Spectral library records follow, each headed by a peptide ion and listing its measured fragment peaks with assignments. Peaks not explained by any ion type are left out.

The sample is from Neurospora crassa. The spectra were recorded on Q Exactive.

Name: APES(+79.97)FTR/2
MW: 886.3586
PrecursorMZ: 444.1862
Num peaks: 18
102.056 3 imm E
112.088 6 imm R-17
141.102 31 a2
158.093 10 y1-17
169.097 15 b2
175.119 37 y1
199.108 27 int(PE-28)
227.102 14 int(PE)
259.141 7 y2-17
276.167 10 y2
359.680 49 y6-98^2+
394.105 2 int(PES(+79.97))
399.666 5 y6-18^2+
408.669 30 y6^2+
423.234 13 y3
492.257 44 y4-98
621.300 100 y5-98
718.353 20 y6-98
Chance of being right: 0.99

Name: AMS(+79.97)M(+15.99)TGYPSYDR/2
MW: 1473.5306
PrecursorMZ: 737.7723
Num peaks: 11
112.088 8 imm R-17
136.076 64 imm Y
158.093 8 y1-17
175.090 9 a2
175.119 85 y1
272.106 10 b3-98
540.244 9 y4
637.295 100 y5
800.362 15 y6
857.379 28 y7
958.427 20 y8
Chance of being right: 0.98